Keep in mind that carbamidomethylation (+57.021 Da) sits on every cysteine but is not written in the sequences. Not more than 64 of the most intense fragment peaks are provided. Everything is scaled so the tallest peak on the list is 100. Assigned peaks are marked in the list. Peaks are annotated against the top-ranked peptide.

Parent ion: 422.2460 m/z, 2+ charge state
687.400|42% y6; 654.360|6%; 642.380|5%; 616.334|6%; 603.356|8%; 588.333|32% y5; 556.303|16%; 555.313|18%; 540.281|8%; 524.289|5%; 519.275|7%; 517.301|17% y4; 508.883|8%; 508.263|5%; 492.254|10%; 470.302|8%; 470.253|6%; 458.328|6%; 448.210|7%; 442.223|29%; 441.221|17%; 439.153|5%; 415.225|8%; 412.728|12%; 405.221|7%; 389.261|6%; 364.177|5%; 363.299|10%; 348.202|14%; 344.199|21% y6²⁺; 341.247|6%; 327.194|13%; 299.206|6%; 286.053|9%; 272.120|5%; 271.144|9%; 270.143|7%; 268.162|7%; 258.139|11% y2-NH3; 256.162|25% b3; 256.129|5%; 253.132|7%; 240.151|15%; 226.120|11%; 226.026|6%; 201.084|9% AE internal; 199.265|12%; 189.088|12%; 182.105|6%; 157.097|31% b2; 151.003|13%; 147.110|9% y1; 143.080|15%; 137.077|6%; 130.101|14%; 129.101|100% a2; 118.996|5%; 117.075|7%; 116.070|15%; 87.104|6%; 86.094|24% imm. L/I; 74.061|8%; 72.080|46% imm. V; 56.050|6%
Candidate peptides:
  GVVAEIQK (medium)

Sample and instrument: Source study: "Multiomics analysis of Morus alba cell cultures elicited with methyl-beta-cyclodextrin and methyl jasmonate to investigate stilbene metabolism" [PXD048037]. Taxonomy: Morus alba. Conditions of this sample: material: suspension culture cells; extract: total protein, phenol extraction, tryptic digest; time: 72 h. Cleaved with trypsin. These are CID spectra acquired on 6550 iFunnel Q-TOF LC/MS.